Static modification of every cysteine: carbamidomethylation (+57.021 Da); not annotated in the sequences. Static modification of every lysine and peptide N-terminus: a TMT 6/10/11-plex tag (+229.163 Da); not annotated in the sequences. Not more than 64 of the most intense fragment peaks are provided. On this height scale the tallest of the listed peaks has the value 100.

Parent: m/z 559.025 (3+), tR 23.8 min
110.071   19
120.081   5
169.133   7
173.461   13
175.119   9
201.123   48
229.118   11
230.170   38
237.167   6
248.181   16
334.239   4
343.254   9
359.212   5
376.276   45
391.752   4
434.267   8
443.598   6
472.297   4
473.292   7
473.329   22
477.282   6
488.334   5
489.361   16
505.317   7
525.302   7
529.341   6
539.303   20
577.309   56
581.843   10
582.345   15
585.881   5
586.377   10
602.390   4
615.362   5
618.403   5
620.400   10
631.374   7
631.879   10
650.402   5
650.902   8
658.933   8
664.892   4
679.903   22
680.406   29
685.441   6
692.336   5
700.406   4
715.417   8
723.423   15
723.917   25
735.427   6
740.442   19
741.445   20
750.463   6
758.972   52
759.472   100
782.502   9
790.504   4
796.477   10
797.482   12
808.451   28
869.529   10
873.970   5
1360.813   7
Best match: ELVEKLEK [90%]
Calculated mass: 1674.0536 Da | Backbone bonds with an ion: 6 of 7 | Species: Homo sapiens | Precursor neutral mass: 1674.053 Da | Order not shown by the fragments: V3-E4
Peak assignments: 376.276 [y1], 505.317 [y2], 618.403 [y3], 488.334 [y4++], 602.390 [y6++], 658.933 [y7++], 359.212 [b1], 472.297 [b2], 700.406 [b4], 529.341 [b5++], 585.881 [b6++], 650.402 [b7++], 230.170 [tag ion], 650.902 [b7++ iso1]

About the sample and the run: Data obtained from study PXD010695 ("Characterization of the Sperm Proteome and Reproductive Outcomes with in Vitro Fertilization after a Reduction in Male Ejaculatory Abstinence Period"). The material is from Homo sapiens. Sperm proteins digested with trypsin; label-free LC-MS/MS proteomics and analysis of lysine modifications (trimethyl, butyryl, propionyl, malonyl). The sample: material: sperm from semen; clinical group: normal. Protein cleavage by trypsin. Fragment spectra were generated by HCD and measured on Orbitrap Fusion.